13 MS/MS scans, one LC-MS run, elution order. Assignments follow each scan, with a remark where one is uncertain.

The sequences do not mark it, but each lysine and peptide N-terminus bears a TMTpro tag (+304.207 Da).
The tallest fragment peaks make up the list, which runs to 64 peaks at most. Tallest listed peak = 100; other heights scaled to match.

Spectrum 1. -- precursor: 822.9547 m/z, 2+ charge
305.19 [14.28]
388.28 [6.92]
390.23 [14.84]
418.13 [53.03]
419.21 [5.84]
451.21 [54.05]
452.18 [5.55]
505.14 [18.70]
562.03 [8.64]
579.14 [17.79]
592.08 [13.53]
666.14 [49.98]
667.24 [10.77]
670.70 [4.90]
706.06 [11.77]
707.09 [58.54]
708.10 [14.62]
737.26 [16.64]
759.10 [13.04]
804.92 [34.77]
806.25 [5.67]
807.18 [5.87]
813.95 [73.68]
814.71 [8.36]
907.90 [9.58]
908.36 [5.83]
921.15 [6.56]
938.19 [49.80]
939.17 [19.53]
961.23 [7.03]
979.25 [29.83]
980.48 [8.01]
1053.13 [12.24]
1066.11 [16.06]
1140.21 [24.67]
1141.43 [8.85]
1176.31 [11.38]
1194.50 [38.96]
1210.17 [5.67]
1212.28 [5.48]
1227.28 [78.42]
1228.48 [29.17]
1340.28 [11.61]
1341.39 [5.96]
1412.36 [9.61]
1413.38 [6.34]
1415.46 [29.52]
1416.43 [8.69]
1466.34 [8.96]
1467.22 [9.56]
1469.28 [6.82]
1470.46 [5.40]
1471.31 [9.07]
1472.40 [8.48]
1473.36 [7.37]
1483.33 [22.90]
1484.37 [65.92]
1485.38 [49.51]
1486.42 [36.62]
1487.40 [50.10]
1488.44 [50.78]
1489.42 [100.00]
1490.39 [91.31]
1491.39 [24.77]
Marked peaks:
y_1+ 451.21
y_2+ 579.14
y_3+ 666.14
y_4+ 737.26
y_6+ 938.19
y_7+ 1053.13
y_8+ 1140.21
y_9+ 1227.28
b_1+ 418.13
b_2+ 505.14
b_3+ 592.08
b_4+ 707.09
b_6+ 908.36
b_7+ 979.25
b_8+ 1066.11
b_9+ 1194.50
y_5-H2O+ 806.25
y_5-NH3+ 807.18
y_6-NH3+ 921.15
y_9-NH3+ 1210.17
b_7-H2O+ 961.23
b_9-H2O+ 1176.31
a_1+ 390.23
precursor-H2O++ 813.95
b_1+ M+1 419.21
y_1+ M+1 452.18
y_3+ M+1 667.24
b_4+ M+1 708.10
y_6+ M+1 939.17
Interpretation: LSSN(+0.98)NSASQK
Chance of being right: 95%
Mods: deamidation on N4 | Chemical formula: C56[13C]14H119N15[15N]4O25 | Monoisotopic mass: 1643.8976 Da

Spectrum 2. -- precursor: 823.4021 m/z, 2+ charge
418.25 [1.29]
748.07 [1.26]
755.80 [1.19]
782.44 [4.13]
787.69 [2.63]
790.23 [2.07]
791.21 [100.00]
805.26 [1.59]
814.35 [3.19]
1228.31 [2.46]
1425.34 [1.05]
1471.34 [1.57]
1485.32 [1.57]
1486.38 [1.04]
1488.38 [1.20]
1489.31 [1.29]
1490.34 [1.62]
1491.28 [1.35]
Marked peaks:
b_1+ 418.25
Interpretation: INSENM(+15.99)GQFER selected as M+1
Chance of being right: 40%
Alternatives: anything else (60%)

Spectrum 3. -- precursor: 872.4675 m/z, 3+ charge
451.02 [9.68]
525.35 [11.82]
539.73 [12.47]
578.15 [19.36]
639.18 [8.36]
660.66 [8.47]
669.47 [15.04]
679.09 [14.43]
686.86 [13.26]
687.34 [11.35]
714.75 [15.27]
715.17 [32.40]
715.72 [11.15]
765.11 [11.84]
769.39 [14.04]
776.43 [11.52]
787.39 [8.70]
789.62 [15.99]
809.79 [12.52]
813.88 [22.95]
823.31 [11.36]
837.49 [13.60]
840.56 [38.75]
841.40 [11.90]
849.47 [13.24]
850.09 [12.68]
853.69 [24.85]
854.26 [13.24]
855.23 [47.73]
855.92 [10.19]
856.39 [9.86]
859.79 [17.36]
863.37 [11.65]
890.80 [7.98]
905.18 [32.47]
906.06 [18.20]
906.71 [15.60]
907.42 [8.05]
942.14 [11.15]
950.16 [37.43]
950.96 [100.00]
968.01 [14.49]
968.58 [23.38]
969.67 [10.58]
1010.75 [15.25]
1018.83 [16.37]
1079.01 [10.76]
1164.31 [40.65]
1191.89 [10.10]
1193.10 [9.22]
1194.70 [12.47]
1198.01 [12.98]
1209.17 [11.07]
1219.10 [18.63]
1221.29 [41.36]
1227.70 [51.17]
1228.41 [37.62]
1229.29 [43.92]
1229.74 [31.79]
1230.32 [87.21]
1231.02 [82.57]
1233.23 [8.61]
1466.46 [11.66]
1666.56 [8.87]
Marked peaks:
y_7+ 905.18
y_8++ 669.47
y_10++ 769.39
y_13++ 950.96
y_14++ 1018.83
b_3+ 578.15
b_4+ 715.17
b_7++ 539.73
b_9++ 639.18
b_10++ 855.23
b_12++ 968.58
b_15++ 1164.31
b_15+++ 776.43
y_5+ or b_13+++ 679.09
y_7+ M+1 906.06
Interpretation: GSEHPHEAQKPEVYELR selected as M+1
Chance of being right: 70%
Alternatives: anything else (30%)

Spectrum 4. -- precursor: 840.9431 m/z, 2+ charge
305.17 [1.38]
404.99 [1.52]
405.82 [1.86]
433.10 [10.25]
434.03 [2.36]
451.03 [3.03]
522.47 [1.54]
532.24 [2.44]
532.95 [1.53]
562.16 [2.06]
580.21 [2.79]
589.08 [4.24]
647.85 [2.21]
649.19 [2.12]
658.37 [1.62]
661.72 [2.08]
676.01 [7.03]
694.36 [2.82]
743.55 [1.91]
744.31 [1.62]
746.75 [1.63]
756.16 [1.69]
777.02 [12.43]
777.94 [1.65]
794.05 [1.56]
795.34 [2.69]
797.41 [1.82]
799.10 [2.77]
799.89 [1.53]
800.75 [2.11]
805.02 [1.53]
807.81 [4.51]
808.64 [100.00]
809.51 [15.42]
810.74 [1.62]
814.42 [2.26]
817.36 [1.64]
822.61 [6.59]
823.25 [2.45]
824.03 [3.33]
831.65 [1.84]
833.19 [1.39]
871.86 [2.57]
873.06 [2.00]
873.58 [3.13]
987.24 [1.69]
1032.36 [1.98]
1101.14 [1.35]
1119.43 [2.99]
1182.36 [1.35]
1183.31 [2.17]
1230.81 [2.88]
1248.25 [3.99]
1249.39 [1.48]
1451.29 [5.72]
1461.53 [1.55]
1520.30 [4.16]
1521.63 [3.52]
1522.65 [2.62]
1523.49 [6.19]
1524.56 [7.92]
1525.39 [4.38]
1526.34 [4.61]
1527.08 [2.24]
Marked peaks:
y_1+ 451.03
y_2+ 580.21
b_1+ 433.10
b_4+ 808.64
y_2-H2O+ 562.16
b_1+ M+1 434.03
b_4+ M+1 809.51
Interpretation: QLM(+15.99)DEYEK selected as M+1
Chance of being right: 95%
Mods: oxidation on M3 | Chemical formula: C61[13C]14H120N12[15N]4O24S | Monoisotopic mass: 1678.8733 Da

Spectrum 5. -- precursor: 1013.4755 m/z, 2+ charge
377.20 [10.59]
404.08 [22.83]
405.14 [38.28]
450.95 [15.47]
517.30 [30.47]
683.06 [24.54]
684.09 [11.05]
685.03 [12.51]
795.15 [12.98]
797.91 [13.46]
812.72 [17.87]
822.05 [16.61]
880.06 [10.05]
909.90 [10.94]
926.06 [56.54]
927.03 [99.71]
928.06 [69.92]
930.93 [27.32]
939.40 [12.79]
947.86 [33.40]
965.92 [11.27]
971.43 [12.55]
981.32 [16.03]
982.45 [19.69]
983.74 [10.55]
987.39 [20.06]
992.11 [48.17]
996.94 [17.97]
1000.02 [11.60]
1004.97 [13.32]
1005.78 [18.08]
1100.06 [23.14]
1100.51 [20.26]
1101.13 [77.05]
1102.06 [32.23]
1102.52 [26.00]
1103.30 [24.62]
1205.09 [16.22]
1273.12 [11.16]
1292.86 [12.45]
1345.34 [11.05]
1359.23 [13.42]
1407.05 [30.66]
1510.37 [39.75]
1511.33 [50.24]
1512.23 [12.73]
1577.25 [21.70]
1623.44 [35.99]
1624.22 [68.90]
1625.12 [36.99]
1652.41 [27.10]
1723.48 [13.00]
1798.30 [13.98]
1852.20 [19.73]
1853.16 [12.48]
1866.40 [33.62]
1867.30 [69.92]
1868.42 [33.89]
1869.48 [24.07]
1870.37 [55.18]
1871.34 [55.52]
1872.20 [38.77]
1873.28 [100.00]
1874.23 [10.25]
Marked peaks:
y_6+ 683.06
y_8+ 926.06
b_1+ 404.08
b_2+ 517.30
b_6+ 1100.51
y_6+ M+1 684.09
Interpretation: VISW(+31.99)YDNESGYSNR
Chance of being right: 40%
Alternatives: anything else (60%)

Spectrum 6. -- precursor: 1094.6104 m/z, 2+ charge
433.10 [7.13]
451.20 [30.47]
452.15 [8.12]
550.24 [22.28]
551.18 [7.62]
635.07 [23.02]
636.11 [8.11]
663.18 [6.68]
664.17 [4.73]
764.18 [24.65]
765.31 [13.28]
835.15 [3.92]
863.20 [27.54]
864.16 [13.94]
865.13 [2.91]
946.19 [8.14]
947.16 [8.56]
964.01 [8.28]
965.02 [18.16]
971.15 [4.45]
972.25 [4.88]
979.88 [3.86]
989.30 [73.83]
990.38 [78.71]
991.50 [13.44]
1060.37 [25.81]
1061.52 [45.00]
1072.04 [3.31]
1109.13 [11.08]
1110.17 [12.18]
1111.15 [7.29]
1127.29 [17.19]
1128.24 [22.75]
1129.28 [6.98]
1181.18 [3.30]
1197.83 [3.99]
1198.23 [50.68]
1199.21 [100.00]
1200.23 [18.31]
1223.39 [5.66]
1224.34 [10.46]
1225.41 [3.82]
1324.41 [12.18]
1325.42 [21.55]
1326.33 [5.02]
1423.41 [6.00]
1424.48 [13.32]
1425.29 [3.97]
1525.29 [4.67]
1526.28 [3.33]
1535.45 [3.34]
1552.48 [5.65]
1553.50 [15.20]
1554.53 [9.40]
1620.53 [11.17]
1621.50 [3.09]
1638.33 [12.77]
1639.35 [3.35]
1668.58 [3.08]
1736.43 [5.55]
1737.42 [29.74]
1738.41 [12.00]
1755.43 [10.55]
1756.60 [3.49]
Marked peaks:
y_1+ 451.20
y_2+ 550.24
y_3+ 663.18
y_6+ 989.30
y_7+ 1060.37
y_8+ 1223.39
y_9+ 1324.41
y_11+ 1552.48
b_3+ 635.07
b_5+ 863.20
b_6+ 964.01
b_7+ 1127.29
b_8+ 1198.23
b_10+ 1423.41
y_6-NH3+ 972.25
b_6-H2O+ 946.19
b_6-NH3+ 947.16
b_7-H2O+ 1109.13
b_7-NH3+ 1110.17
b_8-NH3+ 1181.18
b_12-NH3+ 1620.53
a_5+ 835.15
y_4+ or b_4+ 764.18
y_1+ M+1 452.15
y_2+ M+1 551.18
b_3+ M+1 636.11
b_5+ M+1 864.16
b_7-NH3+ M+1 1111.15
b_12-NH3+ M+1 1621.50
Interpretation: QSDEVTYAPQTIVK selected as M+1
Chance of being right: 98%
Mods: only the fixed ones | Chemical formula: C85[13C]14H161N19[15N]4O31 | Monoisotopic mass: 2186.2080 Da

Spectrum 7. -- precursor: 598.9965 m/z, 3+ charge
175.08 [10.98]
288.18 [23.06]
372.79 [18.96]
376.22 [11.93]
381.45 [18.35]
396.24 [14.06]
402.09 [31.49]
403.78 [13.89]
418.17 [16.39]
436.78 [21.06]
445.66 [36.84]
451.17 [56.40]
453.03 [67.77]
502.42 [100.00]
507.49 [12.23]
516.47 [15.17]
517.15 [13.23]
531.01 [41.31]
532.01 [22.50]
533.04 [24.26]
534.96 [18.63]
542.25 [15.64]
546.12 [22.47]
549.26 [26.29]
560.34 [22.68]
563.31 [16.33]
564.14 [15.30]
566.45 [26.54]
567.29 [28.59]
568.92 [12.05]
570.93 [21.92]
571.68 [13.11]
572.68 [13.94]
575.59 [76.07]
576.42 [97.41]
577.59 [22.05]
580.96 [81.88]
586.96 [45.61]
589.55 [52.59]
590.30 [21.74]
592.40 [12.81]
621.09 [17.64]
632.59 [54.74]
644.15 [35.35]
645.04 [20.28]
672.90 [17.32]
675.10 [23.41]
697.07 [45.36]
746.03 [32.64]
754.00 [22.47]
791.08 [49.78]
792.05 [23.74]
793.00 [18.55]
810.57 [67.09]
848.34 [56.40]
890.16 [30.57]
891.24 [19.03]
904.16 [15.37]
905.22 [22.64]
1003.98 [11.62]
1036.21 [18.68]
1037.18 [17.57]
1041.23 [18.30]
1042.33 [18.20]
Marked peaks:
y_3+ 402.09
y_4+ 531.01
y_5+ 644.15
y_6+ 791.08
y_6++ 396.24
y_7+ 904.16
y_7++ 453.03
y_8++ 516.47
y_9++ 560.34
b_1+ 418.17
b_2+ 546.12
b_3+ 675.10
b_5+ 890.16
b_6++ 502.42
b_7++ 575.59
b_8++ 632.59
b_9++ 697.07
b_10++ 754.00
b_11++ 810.57
y_6+ M+1 792.05
b_5+ M+1 891.24
Interpretation: LQESQLM(+15.99)LENLR selected as M+1
Chance of being right: 99%
Mods: oxidation on M7 | Chemical formula: C70[13C]7H133N19[15N]2O25S | Monoisotopic mass: 1792.9678 Da

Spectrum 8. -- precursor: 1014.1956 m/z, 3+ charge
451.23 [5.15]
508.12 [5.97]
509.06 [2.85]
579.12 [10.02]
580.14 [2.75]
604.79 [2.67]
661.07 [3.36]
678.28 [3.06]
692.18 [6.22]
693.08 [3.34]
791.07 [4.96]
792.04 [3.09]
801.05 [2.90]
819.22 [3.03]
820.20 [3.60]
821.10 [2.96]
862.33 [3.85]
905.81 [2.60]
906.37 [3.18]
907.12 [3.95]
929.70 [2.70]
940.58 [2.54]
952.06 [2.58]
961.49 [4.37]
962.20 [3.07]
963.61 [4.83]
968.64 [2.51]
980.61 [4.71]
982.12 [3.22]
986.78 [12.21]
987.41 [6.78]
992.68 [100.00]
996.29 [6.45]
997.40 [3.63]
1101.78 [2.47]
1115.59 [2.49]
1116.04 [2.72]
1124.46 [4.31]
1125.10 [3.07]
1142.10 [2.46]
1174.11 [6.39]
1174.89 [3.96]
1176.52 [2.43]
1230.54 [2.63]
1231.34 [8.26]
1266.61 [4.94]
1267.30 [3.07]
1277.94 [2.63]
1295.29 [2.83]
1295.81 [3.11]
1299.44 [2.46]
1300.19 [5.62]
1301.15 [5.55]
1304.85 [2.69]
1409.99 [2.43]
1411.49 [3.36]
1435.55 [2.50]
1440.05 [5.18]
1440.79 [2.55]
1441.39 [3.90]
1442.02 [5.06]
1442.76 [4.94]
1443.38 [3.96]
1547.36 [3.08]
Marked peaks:
y_1+ 451.23
y_2+ 508.12
y_3+ 579.12
y_4+ 692.18
y_6+ 906.37
y_10+ 1435.55
b_5+ 819.22
b_7+ 987.41
b_18++ 1124.46
b_19++ 1174.11
b_20++ 1230.54
y_3+ M+1 580.14
y_4+ M+1 693.08
Interpretation: QLGSEPAEAIM(+15.99)VGDNYHDVLAGK selected as M+2
Chance of being right: 98%
Mods: oxidation on M11 | Chemical formula: C120[13C]14H214N30[15N]4O43S | Monoisotopic mass: 3037.5676 Da

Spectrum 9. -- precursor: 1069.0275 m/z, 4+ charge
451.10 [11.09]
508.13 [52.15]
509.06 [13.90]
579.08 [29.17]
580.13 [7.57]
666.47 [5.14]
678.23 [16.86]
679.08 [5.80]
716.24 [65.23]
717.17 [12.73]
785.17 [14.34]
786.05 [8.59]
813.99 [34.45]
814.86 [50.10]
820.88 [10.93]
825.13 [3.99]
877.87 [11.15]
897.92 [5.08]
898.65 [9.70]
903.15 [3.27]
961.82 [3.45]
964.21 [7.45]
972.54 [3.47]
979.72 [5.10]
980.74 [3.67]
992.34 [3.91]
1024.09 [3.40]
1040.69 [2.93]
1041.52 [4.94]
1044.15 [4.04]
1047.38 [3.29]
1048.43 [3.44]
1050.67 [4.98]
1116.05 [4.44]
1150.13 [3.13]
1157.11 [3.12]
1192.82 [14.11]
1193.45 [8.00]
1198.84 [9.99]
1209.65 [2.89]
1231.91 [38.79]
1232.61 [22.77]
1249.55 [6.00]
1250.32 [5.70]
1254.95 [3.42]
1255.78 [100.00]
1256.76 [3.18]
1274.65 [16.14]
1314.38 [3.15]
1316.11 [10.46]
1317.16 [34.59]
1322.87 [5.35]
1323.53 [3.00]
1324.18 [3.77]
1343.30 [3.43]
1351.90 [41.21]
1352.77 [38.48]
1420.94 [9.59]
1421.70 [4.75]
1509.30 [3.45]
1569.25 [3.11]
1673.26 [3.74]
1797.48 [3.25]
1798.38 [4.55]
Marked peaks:
y_1+ 451.10
y_2+ 508.13
y_3+ 579.08
y_4+ 678.23
y_12++ 785.17
y_13++ 820.88
y_21++ 1274.65
y_22++ 1322.87
y_24++ 1420.94
b_7+ 1047.38
b_11++ 716.24
b_13++ 814.86
b_15++ 898.65
b_23++ 1351.90
y_2+ M+1 509.06
y_3+ M+1 580.13
y_4+ M+1 679.08
Interpretation: GQYHAGEIDGVPVPAYTDEDNVAPDSNTETFVAGK selected as M+1
Chance of being right: 70%
Alternatives: GQYHAGEIDGVPVPAYTDEDN(+0.98)VAPDSNTETFVAGK (25%)
A deamidated peptide is hard to tell from a heavier isotope of the unmodified one.

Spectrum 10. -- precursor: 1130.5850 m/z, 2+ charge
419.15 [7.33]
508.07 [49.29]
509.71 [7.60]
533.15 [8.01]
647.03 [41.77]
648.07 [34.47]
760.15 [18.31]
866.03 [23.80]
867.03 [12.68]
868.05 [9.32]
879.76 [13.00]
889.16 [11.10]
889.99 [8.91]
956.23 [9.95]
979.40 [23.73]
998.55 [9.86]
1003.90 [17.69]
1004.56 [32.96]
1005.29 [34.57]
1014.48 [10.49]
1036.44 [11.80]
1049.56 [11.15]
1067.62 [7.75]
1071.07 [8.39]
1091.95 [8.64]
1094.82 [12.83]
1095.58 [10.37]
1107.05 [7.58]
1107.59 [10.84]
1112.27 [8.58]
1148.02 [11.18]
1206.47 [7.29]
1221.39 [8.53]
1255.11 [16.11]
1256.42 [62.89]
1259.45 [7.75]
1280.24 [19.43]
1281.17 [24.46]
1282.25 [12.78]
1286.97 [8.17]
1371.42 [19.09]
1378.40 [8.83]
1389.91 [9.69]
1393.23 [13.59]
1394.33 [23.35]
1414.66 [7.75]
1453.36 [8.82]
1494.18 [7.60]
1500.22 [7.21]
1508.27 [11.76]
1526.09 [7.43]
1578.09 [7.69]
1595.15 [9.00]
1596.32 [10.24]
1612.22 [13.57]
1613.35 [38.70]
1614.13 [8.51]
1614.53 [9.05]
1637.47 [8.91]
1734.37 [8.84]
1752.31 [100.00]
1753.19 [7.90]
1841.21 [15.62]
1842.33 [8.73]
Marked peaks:
y_2+ 508.07
y_5+ 866.03
y_6+ 979.40
b_1+ 419.15
b_3+ 647.03
b_4+ 760.15
b_5+ 889.16
b_6+ 1004.56
b_8+ 1280.24
b_9+ 1393.23
y_5+ M+1 867.03
Interpretation: NIDLEDFELNEDGK selected as M+1
Chance of being right: 90%
Alternatives: NIDLEDFELN(+0.98)EDGK (5%)
A deamidated peptide is hard to tell from a heavier isotope of the unmodified one.
Mods: only the fixed ones | Chemical formula: C86[13C]14H157N19[15N]4O35 | Monoisotopic mass: 2258.1564 Da

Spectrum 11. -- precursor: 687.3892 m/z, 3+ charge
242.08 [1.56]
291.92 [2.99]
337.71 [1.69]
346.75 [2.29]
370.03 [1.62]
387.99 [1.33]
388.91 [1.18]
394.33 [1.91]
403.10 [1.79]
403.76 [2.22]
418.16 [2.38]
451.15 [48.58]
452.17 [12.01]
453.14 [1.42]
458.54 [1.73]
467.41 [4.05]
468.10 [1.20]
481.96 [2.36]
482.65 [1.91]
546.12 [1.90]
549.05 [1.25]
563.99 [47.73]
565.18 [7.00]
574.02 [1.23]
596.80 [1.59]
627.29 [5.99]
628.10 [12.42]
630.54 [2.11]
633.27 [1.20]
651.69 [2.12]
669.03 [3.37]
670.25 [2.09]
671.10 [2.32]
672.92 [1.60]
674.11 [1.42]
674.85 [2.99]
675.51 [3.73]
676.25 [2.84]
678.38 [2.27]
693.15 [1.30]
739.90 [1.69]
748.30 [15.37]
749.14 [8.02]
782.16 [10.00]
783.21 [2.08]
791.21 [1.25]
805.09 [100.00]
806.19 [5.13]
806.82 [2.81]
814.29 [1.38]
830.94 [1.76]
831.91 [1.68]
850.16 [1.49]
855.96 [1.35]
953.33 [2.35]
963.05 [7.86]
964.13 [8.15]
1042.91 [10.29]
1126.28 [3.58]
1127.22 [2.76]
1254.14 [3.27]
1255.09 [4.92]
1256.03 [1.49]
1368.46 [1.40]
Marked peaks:
y_1+ 451.15
y_2+ 563.99
y_4+ 805.09
b_1+ 418.16
b_6+ 963.05
b_6++ 481.96
b_7+ 1126.28
b_8+ 1254.14
b_8++ 628.10
b_10++ 748.30
y_1+ M+1 452.17
y_2+ M+1 565.18
y_4+ M+1 806.19
b_7+ M+1 1127.22
Interpretation: ISDDDLYQLQLK selected as M+1
Chance of being right: 99%
Mods: only the fixed ones | Chemical formula: C80[13C]14H153N17[15N]4O29 | Monoisotopic mass: 2058.1494 Da

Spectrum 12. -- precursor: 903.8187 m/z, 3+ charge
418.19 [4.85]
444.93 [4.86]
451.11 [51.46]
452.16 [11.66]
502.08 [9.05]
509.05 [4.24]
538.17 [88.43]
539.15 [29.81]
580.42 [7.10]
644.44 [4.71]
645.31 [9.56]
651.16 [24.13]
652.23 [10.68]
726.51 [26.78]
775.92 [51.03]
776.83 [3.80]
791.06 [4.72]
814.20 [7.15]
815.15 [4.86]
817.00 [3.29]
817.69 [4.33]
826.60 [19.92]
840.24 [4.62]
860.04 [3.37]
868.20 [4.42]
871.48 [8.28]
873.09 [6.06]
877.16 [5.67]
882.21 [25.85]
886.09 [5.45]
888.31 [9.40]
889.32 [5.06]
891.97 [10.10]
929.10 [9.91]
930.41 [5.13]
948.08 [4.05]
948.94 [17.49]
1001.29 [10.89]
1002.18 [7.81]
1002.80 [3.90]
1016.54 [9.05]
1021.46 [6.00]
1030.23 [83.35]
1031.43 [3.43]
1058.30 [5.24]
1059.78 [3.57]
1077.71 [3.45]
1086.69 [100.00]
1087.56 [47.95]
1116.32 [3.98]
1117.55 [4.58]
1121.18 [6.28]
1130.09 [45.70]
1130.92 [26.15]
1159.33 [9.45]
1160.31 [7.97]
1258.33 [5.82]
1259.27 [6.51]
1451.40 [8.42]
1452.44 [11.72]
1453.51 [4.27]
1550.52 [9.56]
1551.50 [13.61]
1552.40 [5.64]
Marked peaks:
y_1+ 451.11
y_2+ 538.17
y_3+ 651.16
y_4+ 814.20
y_5+ 929.10
y_6+ 1058.30
y_7+ 1159.33
y_8+ 1258.33
b_1+ 418.19
b_8+ 1117.55
b_10++ 645.31
b_11+ 1451.40
b_11++ 726.51
b_12+ 1550.52
b_12++ 775.92
b_13++ 826.60
b_15++ 948.94
b_16++ 1030.23
b_17++ 1086.69
b_18++ 1130.09
b_14-H2O++ or b_14-NH3++ 882.21
y_1+ M+1 452.16
y_2+ M+1 539.15
y_3+ M+1 652.23
y_4+ M+1 815.15
y_7+ M+1 1160.31
Interpretation: LAGQ(+0.98)TLIDNGYVTEDYISK
Chance of being right: 35%
Alternatives: LAGQTLIDN(+0.98)GYVTEDYISK (15%); anything else (50%)
These differ only in where the modification sits.

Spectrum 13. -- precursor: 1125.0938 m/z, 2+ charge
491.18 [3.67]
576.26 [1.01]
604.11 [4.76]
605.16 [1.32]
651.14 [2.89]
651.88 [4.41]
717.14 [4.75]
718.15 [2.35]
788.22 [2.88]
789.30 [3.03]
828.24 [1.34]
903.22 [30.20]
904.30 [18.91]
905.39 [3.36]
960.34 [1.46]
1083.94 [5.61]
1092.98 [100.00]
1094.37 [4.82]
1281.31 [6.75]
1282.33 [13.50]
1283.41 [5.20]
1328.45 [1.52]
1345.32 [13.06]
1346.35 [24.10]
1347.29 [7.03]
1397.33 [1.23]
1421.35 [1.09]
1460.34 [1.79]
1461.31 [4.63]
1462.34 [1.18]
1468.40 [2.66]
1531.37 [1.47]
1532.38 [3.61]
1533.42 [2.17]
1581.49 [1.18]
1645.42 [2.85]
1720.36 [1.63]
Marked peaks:
y_8+ 828.24
y_13+ 1345.32
b_2+ 491.18
b_3+ 604.11
b_4+ 717.14
b_5+ 788.22
b_6+ 903.22
b_7+ 960.34
b_3+ M+1 605.16
b_4+ M+1 718.15
b_6+ M+1 904.30
Interpretation: GEILADGPSM(+15.99)ELGELALGR selected as M+1
Chance of being right: 90%
Mods: oxidation on M10 | Chemical formula: C90[13C]7H163N23[15N]2O33S | Monoisotopic mass: 2247.1741 Da

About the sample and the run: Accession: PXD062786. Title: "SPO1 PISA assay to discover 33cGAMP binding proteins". Sample organism: Bacillus phage SPO1. The study asks which proteins in Bacillus phage SPO1-infected cell lysate bind the bacterial immune signal 3′3′-cGAMP, as part of discovering the anti-CBASS protein Acb4. Lysates were incubated with buffer, 3′3′-cGAMP or 3′3′-cGG, heated across a temperature gradient, and the soluble proteins were compared by TMT-multiplexed proteome integral solubility alteration (PISA) proteomics. Infected lysate plus ligand (200 µM) heated 48–58 °C; soluble fraction reduced, alkylated, precipitated, trypsin/LysC digested, TMTpro 16-plex labelled, pooled, high-pH fractionated (6); Orbitrap Eclipse with FAIMS, 180-min nanoLC, SPS-MS3 quantification. Recorded for this sample: material: phage-infected cell lysate; extract: soluble protein after heat treatment (PISA); multiplexed conditions: buffer control, 3′3′-cGAMP 200 µM, 3′3′-cGG 200 µM; heat gradient 48–58 °C. Cleavage enzyme: trypsin. For these measurements the instrument was Orbitrap Eclipse and fragmentation was done by CID. Low-resolution MS/MS; allow 0.5 m/z on fragment masses.